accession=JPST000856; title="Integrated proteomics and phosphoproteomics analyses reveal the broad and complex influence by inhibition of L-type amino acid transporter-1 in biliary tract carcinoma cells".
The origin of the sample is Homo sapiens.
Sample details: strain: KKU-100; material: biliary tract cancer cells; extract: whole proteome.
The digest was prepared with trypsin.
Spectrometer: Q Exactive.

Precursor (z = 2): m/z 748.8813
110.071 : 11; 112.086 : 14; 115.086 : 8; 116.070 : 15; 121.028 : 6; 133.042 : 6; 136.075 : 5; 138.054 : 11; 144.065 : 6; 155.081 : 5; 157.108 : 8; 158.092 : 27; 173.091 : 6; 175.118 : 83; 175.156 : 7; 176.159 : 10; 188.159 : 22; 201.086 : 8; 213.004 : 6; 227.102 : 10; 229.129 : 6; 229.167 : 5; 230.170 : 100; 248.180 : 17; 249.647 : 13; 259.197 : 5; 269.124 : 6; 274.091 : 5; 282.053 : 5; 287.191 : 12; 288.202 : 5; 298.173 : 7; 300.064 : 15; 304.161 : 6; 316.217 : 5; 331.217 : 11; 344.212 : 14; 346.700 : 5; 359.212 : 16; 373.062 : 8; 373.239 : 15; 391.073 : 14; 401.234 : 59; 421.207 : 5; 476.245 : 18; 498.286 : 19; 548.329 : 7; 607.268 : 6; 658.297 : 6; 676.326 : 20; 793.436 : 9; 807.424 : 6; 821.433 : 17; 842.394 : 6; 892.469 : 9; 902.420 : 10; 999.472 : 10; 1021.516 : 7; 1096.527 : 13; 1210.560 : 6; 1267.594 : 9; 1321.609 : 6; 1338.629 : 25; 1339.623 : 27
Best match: (tmt)-GGGPPPEAETAER - 0.99
Elemental formula: C60[13C]4H102N17[15N]O23
Calculated mass: 1495.7470 Da
Explained intensity: 60%
Cleavages seen: 10 of 12
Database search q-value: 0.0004
Source protein: Interferon regulatory factor 7 (IRF7, Q92985)
Taxon: Homo sapiens
Peaks accounted for:
- y1, 175.118
- y2, 304.161
- y4, 476.245
- y6, 676.326
- y8, 902.420
- y9, 999.472
- y10, 1096.527
- y12, 1210.560
- b1, 287.191
- b2, 344.212
- b3, 401.234
- b4, 498.286
- b7, 821.433
- b8, 892.469
- b9, 1021.516
- y1-H2O, 157.108
- y1-NH3, 158.092
- a1, 259.197
- a2, 316.217
- a3, 373.239
- a7, 793.436
- int GP, 155.081
- int TA, 173.091
- int EA, 201.086
- int PE, 227.102
- int PPPE, 421.207
- immonium R-NH3, 112.086
- tag ion, 230.170